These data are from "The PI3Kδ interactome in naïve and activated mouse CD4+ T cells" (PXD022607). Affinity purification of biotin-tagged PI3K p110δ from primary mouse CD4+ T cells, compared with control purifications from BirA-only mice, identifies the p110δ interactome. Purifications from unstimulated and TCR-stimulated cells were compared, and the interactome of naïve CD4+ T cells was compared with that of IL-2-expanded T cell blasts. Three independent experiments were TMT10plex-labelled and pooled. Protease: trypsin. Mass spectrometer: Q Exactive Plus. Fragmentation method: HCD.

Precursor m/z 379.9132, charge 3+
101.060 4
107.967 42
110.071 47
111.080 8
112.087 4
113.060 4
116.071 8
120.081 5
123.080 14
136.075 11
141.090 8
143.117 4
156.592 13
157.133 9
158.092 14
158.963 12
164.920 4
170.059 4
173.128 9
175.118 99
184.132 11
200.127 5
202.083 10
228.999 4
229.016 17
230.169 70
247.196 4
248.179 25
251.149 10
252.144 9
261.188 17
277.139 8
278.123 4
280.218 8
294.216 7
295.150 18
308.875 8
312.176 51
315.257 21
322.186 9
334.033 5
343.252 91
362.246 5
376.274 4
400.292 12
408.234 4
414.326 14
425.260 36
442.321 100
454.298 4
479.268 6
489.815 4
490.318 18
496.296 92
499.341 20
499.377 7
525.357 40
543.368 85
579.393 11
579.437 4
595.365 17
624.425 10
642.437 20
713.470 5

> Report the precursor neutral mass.
It comes to 1136.718 Da, via (m/z − 1.00728) × 3.

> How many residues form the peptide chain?
8 residues long.

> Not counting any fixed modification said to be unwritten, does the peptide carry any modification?
Yes (a TMT 6/10/11-plex tag on the N-terminus).

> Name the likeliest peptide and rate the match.
[+229.1629]-LVTVALHR
Estimated confidence: high, 99%
Other contenders: none

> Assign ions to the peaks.
immonium H = 110.071; immonium R-NH3 = 112.087; y2 2+ = 156.592; y1-NH3 = 158.092; y1 = 175.118; whole tag = 230.169; LH internal = 251.149; y2-NH3 = 295.150; y2 = 312.176; a1 = 315.257; ALH internal = 322.186; b1 = 343.252; y3-NH3 = 408.234; a2 = 414.326; y3 = 425.260; b2 = 442.321; y4-NH3 = 479.268; y4 = 496.296; b3-H2O = 525.357; b3 = 543.368; y5 = 595.365; b4-H2O = 624.425; b4 = 642.437; b5 = 713.470